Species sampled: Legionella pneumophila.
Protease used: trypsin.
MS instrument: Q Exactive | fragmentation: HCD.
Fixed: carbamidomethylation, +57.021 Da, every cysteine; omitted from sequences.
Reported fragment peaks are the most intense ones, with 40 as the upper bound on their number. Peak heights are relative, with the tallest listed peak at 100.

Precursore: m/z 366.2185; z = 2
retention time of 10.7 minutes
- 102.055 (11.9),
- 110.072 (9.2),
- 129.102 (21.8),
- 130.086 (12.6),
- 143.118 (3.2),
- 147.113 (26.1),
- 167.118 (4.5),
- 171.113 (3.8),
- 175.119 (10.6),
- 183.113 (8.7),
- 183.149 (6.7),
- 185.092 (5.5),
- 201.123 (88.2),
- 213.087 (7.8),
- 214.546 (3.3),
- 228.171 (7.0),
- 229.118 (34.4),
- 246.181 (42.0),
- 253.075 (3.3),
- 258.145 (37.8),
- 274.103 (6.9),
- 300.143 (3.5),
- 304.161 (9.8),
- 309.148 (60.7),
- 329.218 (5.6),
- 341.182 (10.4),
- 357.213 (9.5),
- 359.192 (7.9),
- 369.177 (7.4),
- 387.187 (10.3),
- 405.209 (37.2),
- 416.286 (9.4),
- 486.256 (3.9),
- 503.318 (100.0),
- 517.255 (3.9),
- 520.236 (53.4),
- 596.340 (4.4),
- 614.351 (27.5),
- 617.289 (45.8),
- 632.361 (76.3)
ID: VESGIVK, near certain, 99%
PTMs: none | Mass error: -0.1 ppm | Explained intensity: 63% | Protein: Elongation factor Tu (tuf1, Q5ZYP5) | Position in protein: 234-240 | Order not shown by the fragments: G4-I5
Fragment assignments: E immonium = 102.055, y1-H2O+ = 129.102, y1-NH3+ = 130.086, int(GI-CO) = 143.118, y1+ = 147.113, int(GI) = 171.113, a2+ = 201.123, y2-H2O+ = 228.171, b2+ = 229.118, y2+ = 246.181, int(SGI) = 258.145, int(ESG) = 274.103, prec-H2O++ = 357.213, int(ESGI) = 387.187, y4+ = 416.286, b5+ = 486.256, y5+ = 503.318, y6-H2O+ = 614.351, y6+ = 632.361